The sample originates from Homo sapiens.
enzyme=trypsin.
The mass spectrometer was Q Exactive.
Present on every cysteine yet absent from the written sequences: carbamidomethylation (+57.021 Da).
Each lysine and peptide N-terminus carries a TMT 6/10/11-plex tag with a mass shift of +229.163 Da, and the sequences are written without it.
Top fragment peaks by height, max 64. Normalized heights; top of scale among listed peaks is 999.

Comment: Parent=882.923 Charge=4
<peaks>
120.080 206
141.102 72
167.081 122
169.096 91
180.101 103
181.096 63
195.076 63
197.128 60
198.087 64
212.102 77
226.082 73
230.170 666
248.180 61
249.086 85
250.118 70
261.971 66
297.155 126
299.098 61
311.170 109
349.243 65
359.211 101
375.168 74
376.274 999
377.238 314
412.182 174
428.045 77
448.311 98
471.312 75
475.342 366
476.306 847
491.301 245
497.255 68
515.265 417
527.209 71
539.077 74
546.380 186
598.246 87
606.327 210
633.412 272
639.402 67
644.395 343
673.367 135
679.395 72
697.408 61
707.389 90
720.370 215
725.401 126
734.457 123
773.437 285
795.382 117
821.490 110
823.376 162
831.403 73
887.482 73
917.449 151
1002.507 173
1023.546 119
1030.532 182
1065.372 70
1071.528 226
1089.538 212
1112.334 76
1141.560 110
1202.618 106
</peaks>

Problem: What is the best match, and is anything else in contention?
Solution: FVPAENDSILM(+15.99)NPAQDGEVQLS(+79.97)QNDDK [very high]

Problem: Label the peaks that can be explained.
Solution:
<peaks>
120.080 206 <imm F>
141.102 72 <int PA-CO>
167.081 122 <unknown>
169.096 91 <int PA>
180.101 103 <unknown>
181.096 63 <unknown>
195.076 63 <unknown>
197.128 60 <int VP>
198.087 64 <unknown>
212.102 77 <int NP>
226.082 73 <unknown>
230.170 666 <tag ion>
248.180 61 <unknown>
249.086 85 <unknown>
250.118 70 <unknown>
261.971 66 <unknown>
297.155 126 <int PAQ>
299.098 61 <unknown>
311.170 109 <unknown>
349.243 65 <a1+>
359.211 101 <unknown>
375.168 74 <int LM(+15.99)N>
376.274 999 <y1+>
377.238 314 <b1+>
412.182 174 <int PAEN>
428.045 77 <unknown>
448.311 98 <a2+>
471.312 75 <unknown>
475.342 366 <unknown>
476.306 847 <b2+>
491.301 245 <y2+>
497.255 68 <unknown>
515.265 417 <unknown>
527.209 71 <int PAEND>
539.077 74 <unknown>
546.380 186 <unknown>
598.246 87 <int PAQDGE>
606.327 210 <y3+>
633.412 272 <unknown>
639.402 67 <unknown>
644.395 343 <b4+>
673.367 135 <unknown>
679.395 72 <unknown>
697.408 61 <unknown>
707.389 90 <unknown>
720.370 215 <y4+>
725.401 126 <unknown>
734.457 123 <unknown>
773.437 285 <b5+>
795.382 117 <unknown>
821.490 110 <unknown>
823.376 162 <unknown>
831.403 73 <y5-NH3+>
887.482 73 <b6+>
917.449 151 <y6-H3PO4+>
1002.507 173 <b7+>
1023.546 119 <unknown>
1030.532 182 <y7-H3PO4+>
1065.372 70 <unknown>
1071.528 226 <b8-H2O+>
1089.538 212 <b8+>
1112.334 76 <unknown>
1141.560 110 <unknown>
1202.618 106 <b9+>
</peaks>

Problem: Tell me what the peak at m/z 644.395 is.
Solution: The signal at m/z 644.395 corresponds to b4+, namely the first 4 residues (FVPA), charge 1+.

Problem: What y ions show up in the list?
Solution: y1, y2, y3 and y4.

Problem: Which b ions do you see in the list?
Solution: b1, b2, b4, b5, b6, b7, b8 and b9.